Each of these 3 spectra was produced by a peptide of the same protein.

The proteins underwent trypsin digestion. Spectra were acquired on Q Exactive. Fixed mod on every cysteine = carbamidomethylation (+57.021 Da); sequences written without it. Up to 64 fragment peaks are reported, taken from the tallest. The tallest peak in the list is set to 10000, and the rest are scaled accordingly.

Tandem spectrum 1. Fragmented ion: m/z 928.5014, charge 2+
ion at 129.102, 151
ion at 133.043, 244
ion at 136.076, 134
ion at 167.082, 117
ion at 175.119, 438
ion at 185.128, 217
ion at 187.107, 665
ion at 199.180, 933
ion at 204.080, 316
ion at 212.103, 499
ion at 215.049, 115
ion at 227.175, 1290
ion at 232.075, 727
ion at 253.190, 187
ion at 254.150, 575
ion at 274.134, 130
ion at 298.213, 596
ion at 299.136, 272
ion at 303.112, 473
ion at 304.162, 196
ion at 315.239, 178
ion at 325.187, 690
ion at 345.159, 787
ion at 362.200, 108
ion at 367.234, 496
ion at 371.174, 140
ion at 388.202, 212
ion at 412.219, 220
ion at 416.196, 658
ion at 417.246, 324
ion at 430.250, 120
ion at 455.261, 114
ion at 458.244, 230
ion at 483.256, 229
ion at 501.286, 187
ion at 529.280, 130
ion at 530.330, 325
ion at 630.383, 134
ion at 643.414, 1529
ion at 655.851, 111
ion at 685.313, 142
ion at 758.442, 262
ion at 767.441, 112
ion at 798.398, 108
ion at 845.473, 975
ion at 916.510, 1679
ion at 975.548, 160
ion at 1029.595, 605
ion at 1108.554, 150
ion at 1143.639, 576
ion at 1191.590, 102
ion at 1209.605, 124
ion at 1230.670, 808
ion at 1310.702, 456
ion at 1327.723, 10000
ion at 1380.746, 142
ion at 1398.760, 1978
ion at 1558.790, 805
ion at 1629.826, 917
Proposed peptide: ILACAPSNLASDLLLER
Confidence: 99%
Other contenders: n/a
Ions assigned: 175.119 y1, 304.162 y2, 417.246 y3, 530.330 y4, 643.414 y5, 758.442 y6, 845.473 y7, 916.510 y8, 1029.595 y9, 1143.639 y10, 1230.670 y11, 1327.723 y12, 1398.760 y13, 1558.790 y14, 1629.826 y15, 227.175 b2, 298.213 b3, 458.244 b4, 529.280 b5, 1310.702 y12-NH3, 655.851 y12-NH3++, 1380.746 y13-H2O, 199.180 a2, 430.250 a4, 501.286 a5, 185.128 int. LA, 204.080 int. AC-CO, 232.075 int. AC, 299.136 int. PSN, 303.112 int. ACA, 345.159 int. LAC, 412.219 int. PSNL, 416.196 int. LACA, 483.256 int. PSNLA, 133.043 C(cam) immonium

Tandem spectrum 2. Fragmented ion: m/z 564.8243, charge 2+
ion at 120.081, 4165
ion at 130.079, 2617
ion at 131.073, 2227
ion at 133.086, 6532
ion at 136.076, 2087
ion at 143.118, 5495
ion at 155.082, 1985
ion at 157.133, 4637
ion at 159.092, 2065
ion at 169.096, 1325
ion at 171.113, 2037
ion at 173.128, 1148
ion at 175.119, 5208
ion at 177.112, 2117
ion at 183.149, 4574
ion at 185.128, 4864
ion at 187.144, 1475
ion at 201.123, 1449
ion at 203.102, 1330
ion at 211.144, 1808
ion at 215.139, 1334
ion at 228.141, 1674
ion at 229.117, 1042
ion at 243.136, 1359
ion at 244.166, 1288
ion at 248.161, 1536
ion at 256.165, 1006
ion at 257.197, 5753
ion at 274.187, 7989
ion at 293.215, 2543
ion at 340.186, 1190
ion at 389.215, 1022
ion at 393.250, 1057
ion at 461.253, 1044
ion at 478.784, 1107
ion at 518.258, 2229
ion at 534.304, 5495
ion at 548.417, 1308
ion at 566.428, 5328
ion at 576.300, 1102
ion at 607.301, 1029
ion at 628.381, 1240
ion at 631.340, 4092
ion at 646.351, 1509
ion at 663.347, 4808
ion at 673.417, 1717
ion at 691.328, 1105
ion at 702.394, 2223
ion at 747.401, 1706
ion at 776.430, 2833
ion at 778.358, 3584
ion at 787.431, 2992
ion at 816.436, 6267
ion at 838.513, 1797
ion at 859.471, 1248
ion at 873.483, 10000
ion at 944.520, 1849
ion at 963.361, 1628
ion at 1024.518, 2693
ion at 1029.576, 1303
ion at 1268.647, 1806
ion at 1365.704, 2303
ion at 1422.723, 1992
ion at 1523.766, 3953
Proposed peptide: ALAPIEPYVR
Confidence: 99%
Other contenders: n/a
Ions assigned: 175.119 y1, 274.187 y2, 534.304 y4, 663.347 y5, 776.430 y6, 873.483 y7, 944.520 y8, 185.128 b2, 256.165 b3, 157.133 a2, 340.186 int. PIE, 136.076 Y immonium
Another precursor seems to contribute: GIFRLDNVSDDNVTK, 3+, precursor 564.96. Ions: 171.113 b2, 248.161 y2, 576.300 y5, 691.328 y6, 702.394 b6, 778.358 y7, 816.436 b7

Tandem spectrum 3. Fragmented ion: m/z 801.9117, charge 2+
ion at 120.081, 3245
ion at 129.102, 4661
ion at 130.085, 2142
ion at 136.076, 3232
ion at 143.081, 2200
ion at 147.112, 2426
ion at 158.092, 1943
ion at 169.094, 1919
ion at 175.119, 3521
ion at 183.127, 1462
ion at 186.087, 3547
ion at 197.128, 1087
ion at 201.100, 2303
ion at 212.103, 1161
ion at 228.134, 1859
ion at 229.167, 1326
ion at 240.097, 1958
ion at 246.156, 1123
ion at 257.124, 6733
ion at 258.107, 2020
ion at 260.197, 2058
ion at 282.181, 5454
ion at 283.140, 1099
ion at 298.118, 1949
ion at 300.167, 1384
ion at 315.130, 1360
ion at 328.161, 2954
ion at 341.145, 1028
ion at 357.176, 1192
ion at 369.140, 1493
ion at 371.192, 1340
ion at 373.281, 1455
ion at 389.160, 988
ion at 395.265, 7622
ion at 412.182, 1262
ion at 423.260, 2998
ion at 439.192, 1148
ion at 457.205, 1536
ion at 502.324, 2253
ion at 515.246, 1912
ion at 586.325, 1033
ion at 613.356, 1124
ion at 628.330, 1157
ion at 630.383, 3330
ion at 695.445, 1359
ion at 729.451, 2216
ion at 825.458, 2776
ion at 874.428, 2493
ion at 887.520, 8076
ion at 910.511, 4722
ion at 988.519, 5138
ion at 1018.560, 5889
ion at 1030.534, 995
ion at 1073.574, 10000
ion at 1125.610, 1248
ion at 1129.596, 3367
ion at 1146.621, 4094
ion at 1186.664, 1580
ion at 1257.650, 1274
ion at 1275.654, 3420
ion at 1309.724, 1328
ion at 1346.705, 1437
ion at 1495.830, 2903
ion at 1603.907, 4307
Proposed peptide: AANAEQMSAVQEILK
Confidence: 99%
Other contenders: n/a
Ions assigned: 147.112 y1, 260.197 y2, 373.281 y3, 502.324 y4, 630.383 y5, 729.451 y6, 887.520 y8, 1018.560 y9, 1146.621 y10, 1275.654 y11, 1346.705 y12, 143.081 b2, 257.124 b3, 328.161 b4, 457.205 b5, 129.102 y1-H2O, 130.085 y1-NH3, 613.356 y5-NH3, 1129.596 y10-NH3, 1257.650 y11-H2O, 240.097 b3-NH3, 439.192 b5-H2O, 300.167 a4, 315.130 int. NAE, 357.176 int. VQE, 371.192 int. QEI

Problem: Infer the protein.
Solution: RNA helicase (LOC112289268, A0A2K1JPZ9, Physcomitrium patens).

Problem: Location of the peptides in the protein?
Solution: ALAPIEPYVR (514-523), AANAEQMSAVQEILK (731-745), ILACAPSNLASDLLLER (782-798).

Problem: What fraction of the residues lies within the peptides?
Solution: The peptides include 42 of the 1214 residues of the protein (3%).